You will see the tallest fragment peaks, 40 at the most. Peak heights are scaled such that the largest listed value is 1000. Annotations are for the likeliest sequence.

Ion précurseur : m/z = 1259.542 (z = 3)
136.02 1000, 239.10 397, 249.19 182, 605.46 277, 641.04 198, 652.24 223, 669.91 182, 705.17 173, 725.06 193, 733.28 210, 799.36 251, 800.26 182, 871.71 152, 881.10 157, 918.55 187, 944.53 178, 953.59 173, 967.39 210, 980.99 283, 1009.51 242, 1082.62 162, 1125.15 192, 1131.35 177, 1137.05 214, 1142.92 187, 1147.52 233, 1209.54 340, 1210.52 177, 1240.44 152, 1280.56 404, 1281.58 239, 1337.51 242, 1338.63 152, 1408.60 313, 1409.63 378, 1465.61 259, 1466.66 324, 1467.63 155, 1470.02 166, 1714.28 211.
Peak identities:
239.10 → y2
652.24 → b6
799.36 → b7
967.39 → b9
1209.54 → b12
605.46 → b12 2+
641.04 → b13 2+
1337.51 → b14
1408.60 → b15
705.17 → b15 2+
1465.61 → b16
733.28 → b16 2+
953.59 → b21 2+
1082.62 → b25 2+
1147.52 → y23-H2O 2+
944.53 → b21-H2O 2+
1131.35 → b26-H2O 2+ or b26-NH3 2+
1280.56 → b13 or b29 2+
136.02 → immonium Y
1210.52 → b12 iso1
1338.63 → b14 iso1
Best hit: GFGSFRFPAGGQAGAGPSQGAGGGSDGSHFTEEEDDLYG
Confidence: probable, 90%
Could also be: none close
PTMs: none | Intensity explained: 59% | Bonds covered: 11 of 38 | Neutral mass: 3775.604 Da | Order not shown by the fragments: G1-R6, P8-A9, G10-Q12, P17-A21, G22-S25, D26-L37, Y38-G39

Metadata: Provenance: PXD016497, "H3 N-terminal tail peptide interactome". Sample from Xenopus laevis. The proteins were cleaved with trypsin. The instrument in this experiment was Orbitrap Fusion; ions were fragmented by HCD. Low-resolution MS/MS; allow 0.5 m/z on fragment masses.